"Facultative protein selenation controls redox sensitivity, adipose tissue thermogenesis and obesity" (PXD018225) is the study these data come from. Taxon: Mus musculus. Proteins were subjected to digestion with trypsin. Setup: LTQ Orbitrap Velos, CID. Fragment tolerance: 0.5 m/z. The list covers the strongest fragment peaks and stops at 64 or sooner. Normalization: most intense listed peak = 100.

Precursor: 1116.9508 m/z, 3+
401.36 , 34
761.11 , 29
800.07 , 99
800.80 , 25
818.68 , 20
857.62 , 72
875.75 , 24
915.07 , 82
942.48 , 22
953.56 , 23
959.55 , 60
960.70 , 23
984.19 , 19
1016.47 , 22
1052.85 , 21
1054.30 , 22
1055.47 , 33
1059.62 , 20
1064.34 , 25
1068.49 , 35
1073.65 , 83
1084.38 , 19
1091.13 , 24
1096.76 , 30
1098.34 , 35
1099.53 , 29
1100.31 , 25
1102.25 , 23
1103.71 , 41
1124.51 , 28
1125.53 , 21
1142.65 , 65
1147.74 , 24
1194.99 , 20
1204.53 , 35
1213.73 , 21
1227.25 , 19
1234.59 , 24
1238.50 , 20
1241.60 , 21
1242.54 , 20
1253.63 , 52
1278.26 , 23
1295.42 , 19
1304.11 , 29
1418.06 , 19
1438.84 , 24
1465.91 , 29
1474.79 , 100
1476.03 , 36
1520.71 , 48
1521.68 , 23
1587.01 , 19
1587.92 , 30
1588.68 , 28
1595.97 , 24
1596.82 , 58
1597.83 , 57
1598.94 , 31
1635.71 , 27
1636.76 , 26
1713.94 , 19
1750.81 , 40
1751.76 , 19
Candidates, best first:
#1 [TMT6plex]-QDEWIK[TMT6plex]FDDDK[TMT6plex]VSIVTPEDILR (high, 99%)
Modifications: a TMT 6/10/11-plex tag on the N-terminus, a TMT 6/10/11-plex tag on K6 and a TMT 6/10/11-plex tag on K11
Theoretical neutral mass: 3347.8222 Da
Matched intensity: 54%
Bonds covered: 12 of 21
Precursor neutral mass: 3347.831 Da
Assignments:
m/z 1474.79: b19^2
m/z 800.07: y12^2
m/z 915.07: y14^2
m/z 857.62: y13^2
m/z 1142.65: y10
m/z 959.55: y20^3
m/z 1253.63: b15^2
m/z 1520.71: b8
m/z 1750.81: b10
m/z 1204.53: b14^2
m/z 401.36: y3
m/z 1055.47: y9
m/z 1587.92: b21^2
m/z 761.11: b8^2
m/z 1304.11: b16^2
m/z 1465.91: b19-H2O^2
m/z 1124.51: y10-H2O
m/z 1635.71: b9
m/z 1636.76: b9+i
m/z 1147.74: b13^2
m/z 1438.84: y20^2
m/z 1521.68: b8+i
m/z 942.48: y8
m/z 1241.60: y11
m/z 1125.53: y10-H2O+i
m/z 818.68: b9^2
m/z 1242.54: y11+i
m/z 1751.76: b10+i
m/z 1295.42: b16-H2O^2
m/z 1713.94: y13